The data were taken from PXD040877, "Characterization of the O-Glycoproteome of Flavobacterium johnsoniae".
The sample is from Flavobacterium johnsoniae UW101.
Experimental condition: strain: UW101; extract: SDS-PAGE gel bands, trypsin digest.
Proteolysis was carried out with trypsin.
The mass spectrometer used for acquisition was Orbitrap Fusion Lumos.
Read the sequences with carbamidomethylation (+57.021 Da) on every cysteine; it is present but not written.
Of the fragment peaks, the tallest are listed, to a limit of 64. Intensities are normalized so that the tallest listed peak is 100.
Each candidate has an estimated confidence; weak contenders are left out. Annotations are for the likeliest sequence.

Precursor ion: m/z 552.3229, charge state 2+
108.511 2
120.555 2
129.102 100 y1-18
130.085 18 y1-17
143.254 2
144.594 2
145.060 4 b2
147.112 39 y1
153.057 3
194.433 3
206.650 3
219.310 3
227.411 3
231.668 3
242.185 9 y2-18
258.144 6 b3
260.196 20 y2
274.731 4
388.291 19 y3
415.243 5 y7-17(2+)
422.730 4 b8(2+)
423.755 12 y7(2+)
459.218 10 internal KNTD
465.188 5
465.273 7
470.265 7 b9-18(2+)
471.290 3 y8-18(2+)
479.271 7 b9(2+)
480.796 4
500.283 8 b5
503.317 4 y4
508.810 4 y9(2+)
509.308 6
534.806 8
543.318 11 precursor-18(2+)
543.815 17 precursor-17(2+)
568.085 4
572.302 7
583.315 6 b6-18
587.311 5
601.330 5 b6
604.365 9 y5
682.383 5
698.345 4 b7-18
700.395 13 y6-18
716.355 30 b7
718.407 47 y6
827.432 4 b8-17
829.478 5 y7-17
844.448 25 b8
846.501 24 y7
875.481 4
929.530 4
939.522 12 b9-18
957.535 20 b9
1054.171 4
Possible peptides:
  SGIKNTDKIK (confidence 99%)
Mods: none; Mass error: -3.1 ppm; Matched intensity: 85%; From protein: Efflux transporter, RND family, MFP subunit (Fjoh_1670, A5FJB1); Location: 349-358; Taxon: Flavobacterium johnsoniae; Observed mass: 1102.631 Da